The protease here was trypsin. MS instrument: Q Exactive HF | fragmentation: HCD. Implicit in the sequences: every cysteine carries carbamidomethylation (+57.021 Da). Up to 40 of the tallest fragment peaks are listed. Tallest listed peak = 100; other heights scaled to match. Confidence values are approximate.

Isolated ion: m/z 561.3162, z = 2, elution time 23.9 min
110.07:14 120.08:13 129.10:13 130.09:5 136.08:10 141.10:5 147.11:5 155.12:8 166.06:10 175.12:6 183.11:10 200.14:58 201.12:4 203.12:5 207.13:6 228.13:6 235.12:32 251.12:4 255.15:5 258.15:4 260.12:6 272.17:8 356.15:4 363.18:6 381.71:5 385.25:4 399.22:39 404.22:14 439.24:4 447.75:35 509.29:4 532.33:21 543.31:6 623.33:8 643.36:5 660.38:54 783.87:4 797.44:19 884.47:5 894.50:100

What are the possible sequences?
NIPHQFLPR
Assignment confidence: 99%

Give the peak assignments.
| m/z | ion |
|---|---|
| 175.12 | y1 |
| 272.17 | y2 |
| 385.25 | y3 |
| 532.33 | y4 |
| 660.38 | y5 |
| 797.44 | y6 |
| 399.22 | y6^2 |
| 894.50 | y7 |
| 447.75 | y7^2 |
| 228.13 | b2 |
| 255.15 | y2-17 |
| 643.36 | y5-17 |
| 439.24 | y7-17^2 |
| 200.14 | a2 |
| 207.13 | int(PH-28) |
| 235.12 | int(PH) |
| 363.18 | int(PHQ) |
| 623.33 | int(PHQFL) |
| 110.07 | imm. H |
| 120.08 | imm. F |

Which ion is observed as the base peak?
At m/z 894.50: y7, corresponding to the last 7 residues (PHQFLPR), charge 1+.

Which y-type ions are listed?
y1, y2, y3, y4, y5, y6 and y7.

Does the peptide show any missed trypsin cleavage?
None.

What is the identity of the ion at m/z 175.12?
m/z 175.12 represents y1, namely the last residue (R), charge 1+.